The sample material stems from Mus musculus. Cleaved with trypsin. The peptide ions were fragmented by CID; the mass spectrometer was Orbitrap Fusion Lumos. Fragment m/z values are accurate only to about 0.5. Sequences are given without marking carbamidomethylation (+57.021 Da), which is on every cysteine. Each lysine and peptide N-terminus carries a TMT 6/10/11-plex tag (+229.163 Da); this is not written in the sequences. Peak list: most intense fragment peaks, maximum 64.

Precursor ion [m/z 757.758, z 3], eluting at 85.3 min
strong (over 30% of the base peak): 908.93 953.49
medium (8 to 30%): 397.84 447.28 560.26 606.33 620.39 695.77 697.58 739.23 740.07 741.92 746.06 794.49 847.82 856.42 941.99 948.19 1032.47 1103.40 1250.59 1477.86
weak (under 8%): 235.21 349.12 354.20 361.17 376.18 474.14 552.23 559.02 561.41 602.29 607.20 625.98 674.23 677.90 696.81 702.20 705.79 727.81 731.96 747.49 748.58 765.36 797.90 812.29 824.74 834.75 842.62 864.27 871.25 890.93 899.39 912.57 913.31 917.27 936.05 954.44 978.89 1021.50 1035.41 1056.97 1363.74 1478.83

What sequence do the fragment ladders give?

The neutral mass of the precursor (m/z 757.758, 3+) is 2270.252 Da.

Stepping through the y ions from the C-terminus, beginning from water plus a proton (19.018):
y1 376.18: +357.16 = K(+229.16)
y2 447.28: +71.10 = A
y3 560.26: +112.98 = L/I
y4 697.58: +137.32 = H
y5 794.49: +96.91 = P
y6 908.93: +114.44 = N
y7 1021.50: +112.57 = L/I
Taking the last y ion from MH+ leaves 1249.76 = residues left unassigned

Beginning at a proton (1.007), read the b ions from the N-terminus:
b1 361.17: +360.16 = M with the terminal +229.16
b2 474.14: +112.97 = L/I
b4 674.23: +200.09 = a gap consistent with A + E, or L/I + S, or T + V
b6 917.27: +243.04 = a gap consistent with D + Q, or E + N, or G + W, or R + S
b7 1032.47: +115.20 = D
b8 1103.40: +70.93 = A
b9 1250.59: +147.19 = F
b10 1363.74: +113.15 = L/I
b11 1477.86: +114.12 = N

These steps get as far as ML<gap 200.09><gap 243.04>DAFLNPHLAK, leaving the gaps open. L is written for L/I.

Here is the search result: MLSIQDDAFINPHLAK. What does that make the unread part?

Gap 200.09 -> SI (200.116)
Gap 243.04 -> QD (243.086)
Peptide mass: 2270.250 Da (calculated).

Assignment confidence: 99%
Marked peaks:
  361.17 b1
  376.18 y1
  397.84 y5 2+
  447.28 y2
  474.14 b2
  552.23 b8 2+
  560.26 y3
  620.39 y9 2+
  625.98 b9 2+
  674.23 b4
  677.90 y10 2+
  697.58 y4
  739.23 b11 2+
  794.49 y5
  856.42 b13 2+ or y13 2+
  908.93 y6
  917.27 b6
  1021.50 y7
  1032.47 b7
  1103.40 b8
  1250.59 b9
  1363.74 b10
  1477.86 b11
  1478.83 b11 M+1